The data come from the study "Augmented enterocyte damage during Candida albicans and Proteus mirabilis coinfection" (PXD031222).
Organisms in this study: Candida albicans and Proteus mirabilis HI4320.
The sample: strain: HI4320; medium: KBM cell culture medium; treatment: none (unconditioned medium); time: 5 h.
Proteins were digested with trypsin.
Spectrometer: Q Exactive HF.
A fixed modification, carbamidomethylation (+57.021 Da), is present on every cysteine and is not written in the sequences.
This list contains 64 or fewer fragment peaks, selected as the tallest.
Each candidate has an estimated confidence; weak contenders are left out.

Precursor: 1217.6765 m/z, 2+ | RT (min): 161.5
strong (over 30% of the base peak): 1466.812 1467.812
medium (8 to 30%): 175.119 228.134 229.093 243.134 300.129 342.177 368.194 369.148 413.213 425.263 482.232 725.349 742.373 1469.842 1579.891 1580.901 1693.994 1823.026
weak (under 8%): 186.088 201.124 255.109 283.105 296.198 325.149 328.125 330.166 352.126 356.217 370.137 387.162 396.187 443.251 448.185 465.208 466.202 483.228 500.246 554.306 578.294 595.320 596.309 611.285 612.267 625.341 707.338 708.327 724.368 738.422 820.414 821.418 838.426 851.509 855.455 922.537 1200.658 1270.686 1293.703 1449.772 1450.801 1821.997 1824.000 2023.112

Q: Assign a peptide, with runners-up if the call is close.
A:
  INNASIELLPVANYAILAEHLR (confident)

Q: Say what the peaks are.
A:
| m/z | ion |
|---|---|
| 175.119 | y1+ |
| 186.088 | int(NA) |
| 201.124 | int(SI) |
| 228.134 | b2+ |
| 229.093 | int(NN) |
| 243.134 | int(IE) |
| 300.129 | int(NNA) |
| 325.149 | b3-NH3+ |
| 330.166 | int(SIE) |
| 342.177 | b3+ |
| 356.217 | int(IEL) |
| 387.162 | int(NNAS) |
| 396.187 | b4-NH3+ |
| 413.213 | b4+ |
| 425.263 | y3+ |
| 443.251 | int(SIEL) |
| 482.232 | b5-H2O+ |
| 500.246 | b5+ |
| 554.306 | y4+ |
| 595.320 | b6-H2O+ |
| 596.309 | b6-NH3+ |
| 625.341 | y5+ |
| 724.368 | b7-H2O+ |
| 725.349 | b7-NH3+ |
| 738.422 | y6+ |
| 742.373 | b7+ |
| 838.426 | b8-NH3+ |
| 851.509 | y7+ |
| 855.455 | b8+ |
| 922.537 | y8+ |
| 1270.686 | y11+ |
| 1449.772 | y13-NH3+ |
| 1466.812 | y13+ |
| 1467.812 | y13+ M+1 |
| 1579.891 | y14+ |

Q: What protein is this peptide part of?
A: Glutamate synthase [NADPH] large chain (gltB, B4EXM7, Proteus mirabilis), residues 1406 to 1427.